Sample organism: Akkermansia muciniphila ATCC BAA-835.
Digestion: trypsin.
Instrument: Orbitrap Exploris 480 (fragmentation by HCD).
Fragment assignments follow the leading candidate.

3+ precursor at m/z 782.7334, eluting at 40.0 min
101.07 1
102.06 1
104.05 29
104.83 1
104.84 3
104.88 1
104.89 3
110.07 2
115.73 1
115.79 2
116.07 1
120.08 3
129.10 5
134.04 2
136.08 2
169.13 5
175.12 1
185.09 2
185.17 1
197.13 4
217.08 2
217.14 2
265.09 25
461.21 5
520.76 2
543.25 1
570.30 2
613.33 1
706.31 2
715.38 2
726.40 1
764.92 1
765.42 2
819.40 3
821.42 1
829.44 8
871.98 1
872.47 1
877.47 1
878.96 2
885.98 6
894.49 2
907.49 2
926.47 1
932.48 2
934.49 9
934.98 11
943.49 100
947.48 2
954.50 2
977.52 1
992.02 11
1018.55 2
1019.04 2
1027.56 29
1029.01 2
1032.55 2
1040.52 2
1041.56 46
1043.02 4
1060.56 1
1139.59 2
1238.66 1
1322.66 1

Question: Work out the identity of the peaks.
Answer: 134.04 (y1 +D), 265.09 (y2 +M), 461.21 (y4 +PV), 543.25 (b4), 706.31 (b5 +Y), 819.40 (b6 +I), 932.48 (b7 +L), 715.38 (b11++), 764.92 (b12++ +V), 829.44 (b13++ +E), 885.98 (b14++ +L), 943.49 (b15++ +D), 992.02 (b16++ +P), 1041.56 (b17++ +V), 934.49 (b15-H2O++), 934.98 (b15-NH3++), 1032.55 (b17-H2O++), 102.06 (a1), 169.13 (PV-CO internal), 197.13 (PV internal), 101.07 (imm. Q), 104.05 (imm. M), 136.08 (imm. Y), 765.42 (b12++ isotope)

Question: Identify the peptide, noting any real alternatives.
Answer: ERQEYILNNLRVELDPVMD
Reliability: almost certain

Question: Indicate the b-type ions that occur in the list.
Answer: b4, b5, b6, b7, b11, b12, b13, b14, b15, b16 and b17.

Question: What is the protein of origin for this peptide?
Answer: DNA topoisomerase (ATP-hydrolyzing) (Amuc_1194, B2URD4), residues 595 to 613.